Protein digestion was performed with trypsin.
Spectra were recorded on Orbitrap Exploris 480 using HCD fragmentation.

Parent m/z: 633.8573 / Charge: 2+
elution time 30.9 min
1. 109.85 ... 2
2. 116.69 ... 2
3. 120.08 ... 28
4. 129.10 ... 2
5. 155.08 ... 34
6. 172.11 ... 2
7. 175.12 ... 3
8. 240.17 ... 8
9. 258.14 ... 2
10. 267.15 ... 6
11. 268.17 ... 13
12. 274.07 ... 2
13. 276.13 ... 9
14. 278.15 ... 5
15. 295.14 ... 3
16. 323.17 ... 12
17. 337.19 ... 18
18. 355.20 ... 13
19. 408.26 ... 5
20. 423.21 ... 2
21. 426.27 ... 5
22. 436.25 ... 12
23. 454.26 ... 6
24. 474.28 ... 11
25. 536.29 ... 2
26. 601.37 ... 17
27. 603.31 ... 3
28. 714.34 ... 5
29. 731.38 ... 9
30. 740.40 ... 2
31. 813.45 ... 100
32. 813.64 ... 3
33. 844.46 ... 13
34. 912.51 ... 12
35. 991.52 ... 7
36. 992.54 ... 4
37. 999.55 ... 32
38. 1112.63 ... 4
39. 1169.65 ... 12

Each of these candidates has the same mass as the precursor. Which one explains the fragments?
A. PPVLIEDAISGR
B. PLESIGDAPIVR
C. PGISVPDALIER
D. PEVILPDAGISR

Result: C, PGISVPDALIER. Totals of matched b and y ions: 2 for A, 2 for B, 11 for C and 2 for D.

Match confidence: 99%
Peak identities: 813.45 is y7, 155.08 is b2, 999.55 is y9, 337.19 is b4-H2O, 601.37 is y5, 268.17 is b3, 355.20 is b4, 912.51 is y8, 436.25 is b5-H2O, 1169.65 is y11, 240.17 is a3, 454.26 is b5, 426.27 is a5, 1112.63 is y10, 175.12 is y1, 258.14 is int(GIS)